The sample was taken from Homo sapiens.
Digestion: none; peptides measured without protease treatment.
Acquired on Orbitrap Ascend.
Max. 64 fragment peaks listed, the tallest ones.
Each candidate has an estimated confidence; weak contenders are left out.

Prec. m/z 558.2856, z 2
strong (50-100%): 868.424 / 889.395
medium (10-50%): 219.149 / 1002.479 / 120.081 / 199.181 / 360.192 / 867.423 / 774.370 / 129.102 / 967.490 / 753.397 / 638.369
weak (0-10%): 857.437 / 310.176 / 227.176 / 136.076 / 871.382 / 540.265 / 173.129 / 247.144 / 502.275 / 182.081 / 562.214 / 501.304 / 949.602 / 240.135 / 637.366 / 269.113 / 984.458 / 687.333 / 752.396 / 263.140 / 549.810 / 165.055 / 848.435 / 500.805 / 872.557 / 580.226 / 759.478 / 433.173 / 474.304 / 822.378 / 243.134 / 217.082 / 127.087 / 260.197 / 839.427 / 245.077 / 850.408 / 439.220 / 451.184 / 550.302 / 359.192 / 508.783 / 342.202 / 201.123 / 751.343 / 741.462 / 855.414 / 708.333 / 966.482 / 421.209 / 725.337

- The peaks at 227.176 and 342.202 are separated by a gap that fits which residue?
  The two peaks differ by 115.026; this matches aspartate (D), residue mass 115.027.

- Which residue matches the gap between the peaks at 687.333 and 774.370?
  The step is 87.037; serine (S) has residue mass 87.032 and matches it.

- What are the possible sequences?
  ILDSFTEKY, confident

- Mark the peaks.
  {"imm(F)": 120.081, "imm(Y)": 136.076, "y1": 182.081, "a2": 199.181, "b2": 227.176, "y2": 310.176, "b3": 342.202, "internal TEK": 359.192, "y3-H2O": 421.209, "y3": 439.220, "internal DSFT": 451.184, "y4": 540.265, "y5": 687.333, "y6": 774.370, "y7-H2O": 871.382, "y7": 889.395, "y8": 1002.479}
Probably co-isolated: FVDDYTVRV [z=2] - b2 247.144, y4 474.304, y5 637.366, y6 752.396, y7 867.423